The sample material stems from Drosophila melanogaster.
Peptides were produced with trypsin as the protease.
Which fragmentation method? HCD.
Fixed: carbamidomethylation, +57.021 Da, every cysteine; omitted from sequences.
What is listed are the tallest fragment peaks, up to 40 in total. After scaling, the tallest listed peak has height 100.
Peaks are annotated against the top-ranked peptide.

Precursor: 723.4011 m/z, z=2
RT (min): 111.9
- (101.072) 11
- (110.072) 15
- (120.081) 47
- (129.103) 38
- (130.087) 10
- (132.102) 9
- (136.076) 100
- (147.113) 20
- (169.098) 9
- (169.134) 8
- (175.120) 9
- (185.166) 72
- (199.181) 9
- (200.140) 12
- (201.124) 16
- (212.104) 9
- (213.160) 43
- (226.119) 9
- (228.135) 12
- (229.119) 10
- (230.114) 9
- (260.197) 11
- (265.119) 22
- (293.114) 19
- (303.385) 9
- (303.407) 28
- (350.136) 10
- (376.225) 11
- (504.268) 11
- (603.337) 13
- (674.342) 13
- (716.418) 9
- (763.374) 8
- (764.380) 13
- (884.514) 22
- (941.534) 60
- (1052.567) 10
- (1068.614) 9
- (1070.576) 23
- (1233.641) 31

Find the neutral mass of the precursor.
It is 1444.788 Da, since (m/z − 1.00728) × 2 gives that value.

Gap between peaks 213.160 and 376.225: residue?
The distance between the peaks is 163.065, which fits the residue mass of tyrosine (Y), 163.063.

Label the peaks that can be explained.
129.103 = y1-H2O, 130.087 = y1-NH3, 136.076 = imm Y, 147.113 = y1, 169.098 = int PA, 185.166 = a2, 201.124 = int VE-CO, 213.160 = b2, 226.119 = int GPA, 229.119 = int VE, 260.197 = y2, 265.119 = int YE-CO, 293.114 = int YE, 350.136 = int YEG, 376.225 = b3, 504.268 = y4, 603.337 = y5, 716.418 = y6, 884.514 = y8, 941.534 = y9, 1052.567 = y10-H2O, 1070.576 = y10, 1233.641 = y11

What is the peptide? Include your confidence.
LVYEGPALVEDIK
Chance of being right: 99%

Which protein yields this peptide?
Dihydroorotate dehydrogenase (quinone), mitochondrial (Dhod, P32748), residues 364 to 376.

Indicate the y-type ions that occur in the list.
y1, y2, y4, y5, y6, y8, y9, y10 and y11.